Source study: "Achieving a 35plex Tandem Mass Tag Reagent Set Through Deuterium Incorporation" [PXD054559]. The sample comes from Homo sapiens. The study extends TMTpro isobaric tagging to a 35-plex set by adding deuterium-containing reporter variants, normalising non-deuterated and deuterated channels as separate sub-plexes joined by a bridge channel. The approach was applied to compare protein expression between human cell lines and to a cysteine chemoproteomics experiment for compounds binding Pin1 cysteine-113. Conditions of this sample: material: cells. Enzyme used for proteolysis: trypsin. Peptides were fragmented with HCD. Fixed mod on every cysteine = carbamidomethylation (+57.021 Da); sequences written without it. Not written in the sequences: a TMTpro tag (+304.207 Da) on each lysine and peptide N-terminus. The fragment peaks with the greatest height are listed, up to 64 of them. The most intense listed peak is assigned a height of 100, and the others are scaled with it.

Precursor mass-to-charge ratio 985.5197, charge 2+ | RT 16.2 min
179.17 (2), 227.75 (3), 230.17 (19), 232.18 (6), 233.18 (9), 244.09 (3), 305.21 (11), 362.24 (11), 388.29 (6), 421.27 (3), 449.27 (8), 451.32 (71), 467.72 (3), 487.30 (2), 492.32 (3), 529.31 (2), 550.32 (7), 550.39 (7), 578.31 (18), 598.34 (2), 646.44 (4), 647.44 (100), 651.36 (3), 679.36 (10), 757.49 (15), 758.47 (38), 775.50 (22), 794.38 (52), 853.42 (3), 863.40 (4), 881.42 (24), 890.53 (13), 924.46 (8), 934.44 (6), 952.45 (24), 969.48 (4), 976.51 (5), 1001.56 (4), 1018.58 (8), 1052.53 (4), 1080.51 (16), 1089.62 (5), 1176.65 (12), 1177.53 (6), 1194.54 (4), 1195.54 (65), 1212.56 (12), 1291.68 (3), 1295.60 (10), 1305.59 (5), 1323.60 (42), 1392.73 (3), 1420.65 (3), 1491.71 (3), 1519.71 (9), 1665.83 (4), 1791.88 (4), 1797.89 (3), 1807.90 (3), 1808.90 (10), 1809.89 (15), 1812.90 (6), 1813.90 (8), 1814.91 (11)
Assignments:
mz,ion
451.32,y1
550.39,y2
647.44,y3
775.50,y4
890.53,y5
1018.58,y6
1089.62,y7
1176.65,y8
1291.68,y9
1392.73,y10
362.24,b1
449.27,b2
578.31,b3
679.36,b4
794.38,b5
881.42,b6
952.45,b7
1080.51,b8
1195.54,b9
1323.60,b10
1420.65,b11
1519.71,b12
757.49,y4-H2O
758.47,y4-NH3
1001.56,y6-NH3
863.40,b6-H2O
934.44,b7-H2O
1177.53,b9-H2O
1305.59,b10-H2O
421.27,a2
550.32,a3
651.36,a4
853.42,a6
924.46,a7
1295.60,a10
1491.71,a12
976.51,parent-H2O²⁺
244.09,int QD
305.21,intact tag
Possible sequences:
#1 GSETDSAQDQPVK - 0.99
Modified residues: only the fixed ones
Theoretical neutral mass: 1969.0249 Da
Matched intensity: 82%
Bonds covered: 12 of 12
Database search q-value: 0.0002
From protein: Glycylpeptide N-tetradecanoyltransferase 1 (NMT1, P30419)